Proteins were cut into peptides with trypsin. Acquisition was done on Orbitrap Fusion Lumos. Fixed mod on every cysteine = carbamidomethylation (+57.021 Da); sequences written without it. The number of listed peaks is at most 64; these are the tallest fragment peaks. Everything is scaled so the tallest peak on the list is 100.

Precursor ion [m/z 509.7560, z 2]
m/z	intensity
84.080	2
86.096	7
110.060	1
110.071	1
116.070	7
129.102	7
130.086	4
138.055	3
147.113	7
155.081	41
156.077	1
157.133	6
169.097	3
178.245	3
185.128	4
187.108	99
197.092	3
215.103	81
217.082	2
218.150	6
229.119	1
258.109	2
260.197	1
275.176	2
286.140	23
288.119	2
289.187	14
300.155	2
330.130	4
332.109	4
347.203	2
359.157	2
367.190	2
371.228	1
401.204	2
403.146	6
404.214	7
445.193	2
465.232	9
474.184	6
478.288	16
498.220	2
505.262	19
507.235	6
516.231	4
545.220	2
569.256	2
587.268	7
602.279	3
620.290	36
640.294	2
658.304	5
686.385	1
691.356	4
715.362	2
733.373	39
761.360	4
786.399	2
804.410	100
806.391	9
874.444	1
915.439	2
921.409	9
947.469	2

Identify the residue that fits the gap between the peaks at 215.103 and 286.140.
They sit 71.037 apart, and that matches alanine (A) (residue mass 71.037).

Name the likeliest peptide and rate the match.
  AE(me)ALDTDAAK [good]

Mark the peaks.
147.113 y1, 218.150 y2, 289.187 y3, 404.214 y4, 505.262 y5, 620.290 y6, 733.373 y7, 367.190 y7++, 804.410 y8, 947.469 y9, 215.103 b2, 286.140 b3, 129.102 y1-H2O, 130.086 y1-NH3, 602.279 y6-H2O, 715.362 y7-H2O, 786.399 y8-H2O, 465.232 y9-H2O++, 197.092 b2-H2O, 187.108 a2, 157.133 int AL-CO, 185.128 int AL, 217.082 int DT, 229.119 int LD, 258.109 int DAA, 288.119 int TDA, 300.155 int ALD, 332.109 int DTD, 359.157 int TDAA, 401.204 int ALDT, 403.146 int DTDA, 445.193 int LDTD, 84.080 K-NH3 immonium, 86.096 L/I immonium

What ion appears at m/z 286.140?
The signal at m/z 286.140 is annotated b3: the first 3 residues (AEA), charge 1+.

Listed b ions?
b2 and b3.